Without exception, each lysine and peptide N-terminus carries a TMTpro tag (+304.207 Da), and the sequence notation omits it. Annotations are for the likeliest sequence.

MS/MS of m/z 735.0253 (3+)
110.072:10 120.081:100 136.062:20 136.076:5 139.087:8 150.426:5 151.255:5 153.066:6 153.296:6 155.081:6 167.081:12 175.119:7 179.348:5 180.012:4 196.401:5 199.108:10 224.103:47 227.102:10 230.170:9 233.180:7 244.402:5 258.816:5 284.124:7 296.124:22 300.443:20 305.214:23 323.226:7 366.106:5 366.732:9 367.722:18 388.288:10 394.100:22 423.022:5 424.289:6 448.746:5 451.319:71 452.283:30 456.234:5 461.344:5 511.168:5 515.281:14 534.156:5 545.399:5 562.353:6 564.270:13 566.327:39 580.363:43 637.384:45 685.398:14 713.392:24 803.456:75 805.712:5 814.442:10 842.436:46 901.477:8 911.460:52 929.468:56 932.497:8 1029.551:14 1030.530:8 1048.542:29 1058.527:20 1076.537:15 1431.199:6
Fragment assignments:
y_1 +K: 451.319
y_2 +E: 580.363
y_3 +G: 637.384
y_4²⁺ +P: 367.722
y_7²⁺ +PES[Phospho]: 564.270
b_1 +F: 452.283
b_2 +N: 566.327
b_3 +F: 713.392
b_4 +E: 842.436
b_5 +S: 929.468
b_6 +F: 1076.537
y_2-H2O: 562.353
y_5-H3PO4: 803.456
y_6-H3PO4: 932.497
y_7-H3PO4: 1029.551
y_7-H3PO4²⁺: 515.281
b_5-H2O: 911.460
b_6-H2O: 1058.527
a_1: 424.289
a_3: 685.398
a_4: 814.442
a_5: 901.477
a_6: 1048.542
internal-PG: 155.081
internal-PE-CO: 199.108
internal-PE: 227.102
internal-PGE: 284.124
internal-PES[Phospho]: 394.100
immonium F: 120.081
whole tag: 305.214
Call: FNFESFPES[Phospho]PGEK
Probability: 0.99
Mods: phosphorylation on S9
Chemical formula: C86[13C]14H146N17[15N]4O32P
Calculated monoisotopic mass: 2202.0531 Da
Precursor error: +0.4 ppm
Matched intensity: 74%
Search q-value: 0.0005
Protein match: Trafficking protein particle complex subunit 9 (TRAPPC9, Q96Q05)
Location: 945-957
Taxon: Homo sapiens
Measured neutral mass: 2202.054 Da
Order not shown by the fragments: P7-S9

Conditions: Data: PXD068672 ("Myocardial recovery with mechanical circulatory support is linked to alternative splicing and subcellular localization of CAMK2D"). Source organism: Homo sapiens. Experimental condition: material: left ventricular myocardium. Digestion was done with trypsin. Data acquired on Q Exactive HF-X. These are deconvoluted peaks, so an ion of higher charge, the precursor included, can appear at its 1+ m/z.